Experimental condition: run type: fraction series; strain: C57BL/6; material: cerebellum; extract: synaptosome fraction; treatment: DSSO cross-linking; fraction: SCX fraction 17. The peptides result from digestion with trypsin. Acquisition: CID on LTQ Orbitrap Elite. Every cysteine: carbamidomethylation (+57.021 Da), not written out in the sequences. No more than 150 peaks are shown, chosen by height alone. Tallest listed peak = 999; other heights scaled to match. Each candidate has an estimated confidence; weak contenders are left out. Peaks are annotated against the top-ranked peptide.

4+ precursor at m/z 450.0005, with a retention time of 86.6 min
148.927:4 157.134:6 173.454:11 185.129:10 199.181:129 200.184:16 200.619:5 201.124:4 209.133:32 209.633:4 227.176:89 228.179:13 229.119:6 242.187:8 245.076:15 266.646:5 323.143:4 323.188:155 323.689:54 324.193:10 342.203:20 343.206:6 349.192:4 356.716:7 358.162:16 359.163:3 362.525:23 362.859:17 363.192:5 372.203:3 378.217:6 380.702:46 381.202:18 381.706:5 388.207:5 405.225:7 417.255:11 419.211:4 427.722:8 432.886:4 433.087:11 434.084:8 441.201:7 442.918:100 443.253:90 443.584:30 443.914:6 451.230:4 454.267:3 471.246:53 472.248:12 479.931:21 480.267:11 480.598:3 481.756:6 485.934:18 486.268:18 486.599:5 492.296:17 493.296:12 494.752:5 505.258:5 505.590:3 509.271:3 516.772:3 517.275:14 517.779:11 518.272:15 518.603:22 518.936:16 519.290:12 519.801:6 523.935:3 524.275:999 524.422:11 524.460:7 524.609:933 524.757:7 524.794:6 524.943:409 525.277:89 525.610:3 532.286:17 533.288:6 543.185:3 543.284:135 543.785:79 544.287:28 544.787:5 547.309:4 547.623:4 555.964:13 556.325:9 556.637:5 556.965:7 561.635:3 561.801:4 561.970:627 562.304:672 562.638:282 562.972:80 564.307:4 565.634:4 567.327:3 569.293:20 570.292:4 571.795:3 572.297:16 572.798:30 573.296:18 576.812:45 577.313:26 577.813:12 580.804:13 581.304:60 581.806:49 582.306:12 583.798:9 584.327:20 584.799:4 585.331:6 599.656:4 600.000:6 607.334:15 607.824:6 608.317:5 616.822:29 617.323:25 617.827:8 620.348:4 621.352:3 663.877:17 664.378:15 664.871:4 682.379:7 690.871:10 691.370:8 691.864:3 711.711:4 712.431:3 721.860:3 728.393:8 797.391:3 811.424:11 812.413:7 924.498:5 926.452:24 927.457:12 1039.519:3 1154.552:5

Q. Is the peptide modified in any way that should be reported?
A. Yes, this peptide carries deamidation on N12.

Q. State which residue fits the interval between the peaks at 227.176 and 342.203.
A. Gap 115.027: aspartate (D), residue mass 115.027.

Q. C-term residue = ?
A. Lysine, written K.

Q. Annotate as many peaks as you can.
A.
199.181	a2
200.184	a2 M+1
200.619	y3-NH3++
201.124	int LD-CO
209.133	y3++
209.633	y3++ M+1
227.176	b2
228.179	b2 M+1
229.119	int LD
242.187	int IK
245.076	int DE
266.646	y4++
323.188	y5++
323.689	y5++ M+1
324.193	y5++ M+2
342.203	b3
343.206	b3 M+1
356.716	b6++
358.162	int LDE
359.163	int LDE M+1
362.525	y9+++
362.859	y9+++ M+1
363.192	y9+++ M+2
380.702	y6++
381.202	y6++ M+1
381.706	y6++ M+2
405.225	y10+++
417.255	y3
441.201	int PLDD
442.918	y11+++
443.253	a4
454.267	int KPLD
471.246	b4
472.248	b4 M+1
485.934	y12+++
486.268	y12+++ M+1
486.599	y12+++ M+2
524.275	y13+++
524.609	y13+++ M+1
524.943	y13+++ M+2
525.277	y13+++ M+3
532.286	y4
533.288	y4 M+1
543.284	y9++
543.785	y9++ M+1
544.287	y9++ M+2
544.787	y9++ M+3
561.970	y14+++
562.304	y14+++ M+1
562.638	y14+++ M+2
562.972	y14+++ M+3
576.812	b10++
577.313	b10++ M+1
577.813	b10++ M+2
584.327	b5
585.331	b5 M+1
607.334	y10++
663.877	y11++
664.378	y11++ M+1
690.871	b12++
691.370	b12++ M+1
712.431	b6
728.393	y12++

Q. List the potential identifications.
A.
1. ILDEIKPLDDLN[Deamidated]NRK (prob. 0.95)

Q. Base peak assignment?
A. m/z 524.275 represents y13+++, namely the last 13 residues (DEIKPLDDLNNRK), charge 3+.